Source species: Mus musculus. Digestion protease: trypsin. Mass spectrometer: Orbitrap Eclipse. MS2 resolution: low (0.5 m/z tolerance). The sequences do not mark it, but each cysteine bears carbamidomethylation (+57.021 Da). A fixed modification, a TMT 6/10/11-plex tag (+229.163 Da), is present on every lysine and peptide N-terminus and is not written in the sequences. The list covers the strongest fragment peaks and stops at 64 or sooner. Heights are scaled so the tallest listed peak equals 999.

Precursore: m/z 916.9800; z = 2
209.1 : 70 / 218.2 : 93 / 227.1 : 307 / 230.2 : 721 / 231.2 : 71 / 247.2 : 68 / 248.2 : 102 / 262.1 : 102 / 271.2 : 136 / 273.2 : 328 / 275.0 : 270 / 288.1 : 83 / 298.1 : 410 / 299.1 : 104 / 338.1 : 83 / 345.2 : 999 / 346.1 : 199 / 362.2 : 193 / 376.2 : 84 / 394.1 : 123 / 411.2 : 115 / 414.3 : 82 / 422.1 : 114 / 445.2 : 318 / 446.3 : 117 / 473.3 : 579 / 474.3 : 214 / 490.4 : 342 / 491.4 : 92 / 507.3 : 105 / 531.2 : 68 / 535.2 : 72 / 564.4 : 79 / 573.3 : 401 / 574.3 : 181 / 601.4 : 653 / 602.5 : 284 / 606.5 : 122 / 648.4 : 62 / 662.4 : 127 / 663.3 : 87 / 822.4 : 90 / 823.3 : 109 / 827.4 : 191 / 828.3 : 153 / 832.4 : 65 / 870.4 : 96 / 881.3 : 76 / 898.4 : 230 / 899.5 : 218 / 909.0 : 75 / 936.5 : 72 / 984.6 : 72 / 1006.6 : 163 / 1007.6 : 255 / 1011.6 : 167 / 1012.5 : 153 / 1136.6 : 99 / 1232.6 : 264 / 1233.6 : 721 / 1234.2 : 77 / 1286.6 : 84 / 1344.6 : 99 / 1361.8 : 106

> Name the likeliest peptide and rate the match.
DQQPEAICGGFLIR (prob. 99%)

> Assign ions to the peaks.
288.1 y2 | 662.4 y6 | 822.4 y7 | 1006.6 y9 | 1232.6 y11 | 345.2 b1 | 473.3 b2 | 601.4 b3 | 827.4 b5 | 898.4 b6 | 1011.6 b7 | 271.2 y2-NH3 | 531.2 y4-NH3 | 881.3 b6-NH3 | 445.2 a2 | 573.3 a3 | 870.4 a6 | 474.3 b2+i | 602.5 b3+i

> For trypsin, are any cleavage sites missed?
It has none.

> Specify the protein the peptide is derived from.
Granzyme B(G,H) (Gzmb, P04187), residues 42 to 55.

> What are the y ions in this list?
y2, y6, y7, y9 and y11.

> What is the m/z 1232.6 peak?
For m/z 1232.6, the assignment is y11: the last 11 residues (PEAICGGFLIR), charge 1+.